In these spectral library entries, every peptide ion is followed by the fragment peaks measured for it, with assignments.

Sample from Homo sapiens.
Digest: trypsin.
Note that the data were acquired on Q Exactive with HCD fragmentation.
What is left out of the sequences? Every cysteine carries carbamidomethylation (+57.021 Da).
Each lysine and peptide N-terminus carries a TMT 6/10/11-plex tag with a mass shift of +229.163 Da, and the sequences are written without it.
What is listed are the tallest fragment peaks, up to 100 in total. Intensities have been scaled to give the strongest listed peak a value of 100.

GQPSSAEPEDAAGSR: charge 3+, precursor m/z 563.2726
```text
productMz:121.684; height:1.6
productMz:123.999; height:1.6
productMz:141.065; height:2.0; annotation:int SA-H2O
productMz:158.092; height:4.5; annotation:y1-NH3
productMz:158.803; height:1.8
productMz:159.075; height:2.2; annotation:int SA
productMz:175.119; height:15.6; annotation:y1
productMz:183.123; height:3.0
productMz:199.107; height:16.4; annotation:int EP-CO
productMz:201.087; height:6.8; annotation:int AE
productMz:216.137; height:2.4
productMz:227.102; height:4.3; annotation:int EP
productMz:230.170; height:23.0; annotation:whole tag
productMz:236.102; height:4.3
productMz:236.251; height:2.3
productMz:248.181; height:15.6
productMz:256.653; height:2.8
productMz:268.655; height:2.9
productMz:274.157; height:3.6
productMz:287.191; height:15.5; annotation:b1
productMz:291.165; height:13.0
productMz:296.668; height:5.8
productMz:302.145; height:4.3; annotation:y3-NH3
productMz:319.173; height:3.7; annotation:y3
productMz:319.203; height:11.0
productMz:322.680; height:2.6
productMz:325.176; height:3.1
productMz:325.675; height:11.7
productMz:334.682; height:5.9
productMz:342.129; height:21.9; annotation:int PED
productMz:347.197; height:5.2
productMz:359.738; height:2.7
productMz:367.729; height:4.9
productMz:376.275; height:6.4
productMz:387.255; height:18.6; annotation:a2
productMz:390.209; height:14.2; annotation:y4
productMz:392.387; height:3.2
productMz:392.682; height:3.2; annotation:y8-H2O²⁺
productMz:398.683; height:3.1
productMz:401.688; height:13.7; annotation:y8²⁺
productMz:415.250; height:100.0; annotation:b2
productMz:426.267; height:4.1
productMz:461.246; height:45.5; annotation:y5
productMz:504.532; height:2.9
productMz:514.220; height:3.2
productMz:530.777; height:7.0
productMz:530.841; height:5.4
productMz:571.339; height:5.8; annotation:a4
productMz:576.273; height:39.8; annotation:y6
productMz:581.324; height:6.9; annotation:b4-H2O
productMz:599.336; height:22.0; annotation:b4
productMz:658.371; height:4.9; annotation:a5
productMz:661.723; height:3.3
productMz:668.354; height:30.6; annotation:b5-H2O
productMz:686.368; height:40.3; annotation:b5
productMz:705.315; height:24.3; annotation:y7
productMz:729.408; height:12.3; annotation:a6
productMz:757.405; height:19.8; annotation:b6
productMz:785.346; height:4.9; annotation:y8-NH3
productMz:802.368; height:76.6; annotation:y8
productMz:858.437; height:14.6
productMz:869.395; height:3.4
productMz:886.444; height:17.4; annotation:b7
productMz:1117.476; height:3.7
productMz:1522.948; height:4.0
```
Posterior probability: 0.99

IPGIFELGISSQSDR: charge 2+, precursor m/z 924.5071
```text
productMz:120.081; height:3.5; annotation:Imm-F
productMz:155.082; height:7.9; annotation:int PG
productMz:158.093; height:1.8; annotation:y1-NH3
productMz:167.303; height:1.4
productMz:167.311; height:1.3
productMz:173.150; height:3.3
productMz:175.119; height:14.0; annotation:y1
productMz:175.157; height:1.8
productMz:176.160; height:2.9
productMz:186.153; height:3.6
productMz:188.160; height:3.6
productMz:212.103; height:2.6
productMz:216.098; height:1.9; annotation:int SQ
productMz:229.166; height:2.7
productMz:229.186; height:2.3
productMz:230.170; height:100.0; annotation:whole tag
productMz:233.165; height:1.3
productMz:240.171; height:2.5
productMz:268.166; height:5.2; annotation:int PGI
productMz:277.119; height:1.8; annotation:int FE
productMz:293.184; height:2.0
productMz:314.257; height:1.8
productMz:315.260; height:49.0; annotation:a1
productMz:319.695; height:1.7
productMz:333.693; height:4.3
productMz:342.251; height:2.0
productMz:343.255; height:41.8; annotation:b1
productMz:360.152; height:1.5; annotation:y3-NH3
productMz:365.239; height:1.2
productMz:376.276; height:2.3
productMz:377.178; height:1.4; annotation:y3
productMz:387.240; height:1.7
productMz:390.204; height:1.8; annotation:int IFE
productMz:390.714; height:7.0
productMz:415.235; height:2.2; annotation:int PGIF
productMz:447.225; height:1.2; annotation:int GIFE
productMz:496.258; height:1.5
productMz:497.329; height:3.3; annotation:b3
productMz:498.272; height:2.3
productMz:501.325; height:1.7
productMz:504.769; height:5.9
productMz:516.284; height:1.4
productMz:526.268; height:1.5
productMz:529.319; height:6.2
productMz:544.277; height:5.4; annotation:int PGIFE
productMz:582.418; height:1.9; annotation:a4
productMz:592.269; height:2.2; annotation:y5
productMz:610.414; height:3.3; annotation:b4
productMz:638.384; height:1.3
productMz:657.363; height:2.7; annotation:int PGIFEL
productMz:666.378; height:1.5
productMz:679.302; height:5.6; annotation:y6
productMz:687.353; height:2.1
productMz:714.385; height:3.4
productMz:757.480; height:2.6; annotation:b5
productMz:791.421; height:1.7
productMz:792.388; height:1.7; annotation:y7
productMz:799.473; height:1.6
productMz:827.466; height:2.0
productMz:849.408; height:9.5; annotation:y8
productMz:886.526; height:4.3; annotation:b6
productMz:898.470; height:2.0
productMz:962.491; height:12.4; annotation:y9
productMz:1056.630; height:3.5; annotation:b8
productMz:1073.528; height:1.5; annotation:y10-H2O
productMz:1091.538; height:4.3; annotation:y10
productMz:1238.604; height:9.5; annotation:y11
productMz:1331.652; height:4.1
productMz:1351.681; height:1.5; annotation:y12
productMz:1408.708; height:5.1; annotation:y13
productMz:1445.733; height:1.4
productMz:1470.725; height:1.4
productMz:1475.752; height:1.8
productMz:1487.746; height:5.8; annotation:y14-H2O
productMz:1505.761; height:68.8; annotation:y14
productMz:1618.846; height:2.8
productMz:1689.881; height:2.2
productMz:1690.883; height:5.3
productMz:1693.889; height:5.8
```
Posterior probability: 0.99